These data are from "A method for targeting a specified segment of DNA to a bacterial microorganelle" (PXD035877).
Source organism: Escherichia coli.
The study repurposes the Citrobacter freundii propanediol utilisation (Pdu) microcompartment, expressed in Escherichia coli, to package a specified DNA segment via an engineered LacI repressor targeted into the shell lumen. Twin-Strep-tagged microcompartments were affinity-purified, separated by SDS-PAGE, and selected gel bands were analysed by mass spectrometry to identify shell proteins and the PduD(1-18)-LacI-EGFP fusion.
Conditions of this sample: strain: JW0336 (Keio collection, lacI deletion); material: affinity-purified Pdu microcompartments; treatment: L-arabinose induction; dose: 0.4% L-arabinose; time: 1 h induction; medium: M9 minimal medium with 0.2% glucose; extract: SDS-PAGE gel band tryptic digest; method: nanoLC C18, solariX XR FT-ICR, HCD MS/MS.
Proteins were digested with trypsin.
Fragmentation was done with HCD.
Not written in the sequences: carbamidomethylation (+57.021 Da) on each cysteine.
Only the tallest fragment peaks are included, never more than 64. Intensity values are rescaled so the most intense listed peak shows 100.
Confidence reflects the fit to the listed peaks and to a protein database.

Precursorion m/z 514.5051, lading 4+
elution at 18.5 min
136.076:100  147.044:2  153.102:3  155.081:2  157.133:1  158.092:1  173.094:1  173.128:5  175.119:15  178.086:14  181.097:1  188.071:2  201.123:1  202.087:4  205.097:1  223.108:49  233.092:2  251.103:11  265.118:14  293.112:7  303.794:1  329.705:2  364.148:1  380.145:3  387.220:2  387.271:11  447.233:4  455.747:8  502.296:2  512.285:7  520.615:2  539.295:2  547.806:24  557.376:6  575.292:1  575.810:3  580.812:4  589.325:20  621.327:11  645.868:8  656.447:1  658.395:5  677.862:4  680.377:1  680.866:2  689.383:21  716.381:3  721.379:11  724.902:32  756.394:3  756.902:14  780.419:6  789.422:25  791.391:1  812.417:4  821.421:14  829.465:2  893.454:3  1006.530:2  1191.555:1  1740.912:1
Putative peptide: YSYEASLM(ox)ALHDRDVIR
Posterior probability: 99%
PTMs: oxidation on M8 | Elemental formula: C89H139N25O29S | Calculated monoisotopic mass: 2053.9891 Da | Explained intensity: 87% | Backbone bonds with an ion: 14 of 16 | Species: Escherichia coli | Order not shown by the fragments: Y1-S2, V15-I16
Fragment matches: 136.076 (immonium Y); 158.092 (y1-NH3); 173.128 (int(SL-CO)); 175.119 (y1); 201.123 (int(SL)); 223.108 (a2); 233.092 (b2-H2O); 251.103 (b2); 265.118 (int(YE-CO)); 293.112 (int(YE)); 329.705 (y5 2+); 364.148 (int(YEA)); 380.145 (int(SYE)); 387.220 (y6 2+); 387.271 (y3); 447.233 (y7-NH3 2+); 455.747 (y7 2+); 502.296 (y4); 512.285 (y8 2+); 539.295 (y9-NH3 2+); 547.806 (y9 2+); 589.325 (y10-CH4SO 2+); 621.327 (y10 2+); 645.868 (y11-CH4SO 2+); 658.395 (y5); 677.862 (y11 2+); 689.383 (y12-CH4SO 2+); 721.379 (y12 2+); 724.902 (y13-CH4SO 2+); 756.394 (y6-NH3); 756.902 (y13 2+); 789.422 (y14-CH4SO 2+); 812.417 (y14-H2O 2+); 821.421 (y14 2+); 893.454 (y7-NH3); 1006.530 (y8-NH3); 1740.912 (y15-CH4SO)